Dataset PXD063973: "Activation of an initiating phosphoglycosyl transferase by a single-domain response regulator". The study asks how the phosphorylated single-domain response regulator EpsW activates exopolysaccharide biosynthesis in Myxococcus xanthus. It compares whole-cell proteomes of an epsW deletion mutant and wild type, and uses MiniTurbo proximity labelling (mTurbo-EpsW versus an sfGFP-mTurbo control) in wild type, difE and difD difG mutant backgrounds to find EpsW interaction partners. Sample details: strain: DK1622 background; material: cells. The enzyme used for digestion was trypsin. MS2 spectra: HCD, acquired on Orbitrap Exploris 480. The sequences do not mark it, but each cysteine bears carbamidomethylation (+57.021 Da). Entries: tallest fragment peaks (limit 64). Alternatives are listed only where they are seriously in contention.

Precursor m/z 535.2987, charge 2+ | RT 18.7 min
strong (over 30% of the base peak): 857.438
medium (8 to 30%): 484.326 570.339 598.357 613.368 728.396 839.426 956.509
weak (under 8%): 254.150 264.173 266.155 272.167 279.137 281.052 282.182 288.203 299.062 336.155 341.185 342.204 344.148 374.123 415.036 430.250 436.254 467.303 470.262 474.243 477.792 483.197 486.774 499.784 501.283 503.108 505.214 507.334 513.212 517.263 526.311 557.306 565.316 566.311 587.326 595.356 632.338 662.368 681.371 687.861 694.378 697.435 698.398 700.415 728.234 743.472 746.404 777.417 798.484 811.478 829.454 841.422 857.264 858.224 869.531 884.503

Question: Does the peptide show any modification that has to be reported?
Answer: Nope.

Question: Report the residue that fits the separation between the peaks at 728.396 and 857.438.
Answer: They sit 129.042 apart, and that matches glutamate (E) (residue mass 129.043).

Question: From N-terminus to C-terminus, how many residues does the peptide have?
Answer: The peptide is 9 residues long.

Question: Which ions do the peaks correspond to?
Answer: y2 at 288.203; b3 at 342.204; internal VED at 344.148; internal EDE at 374.123; y4-NH3 at 467.303; y4 at 484.326; y5-H2O at 595.356; y5 at 613.368; y6 at 728.396; y7-H2O at 839.426; y7 at 857.438; y8 at 956.509

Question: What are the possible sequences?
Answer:
* LVEDEPVIR	almost certain, 99%

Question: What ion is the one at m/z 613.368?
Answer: You are looking at y5 at m/z 613.368, which corresponds to the last 5 residues (EPVIR), charge 1+.

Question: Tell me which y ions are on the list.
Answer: y2, y4, y5, y6, y7 and y8.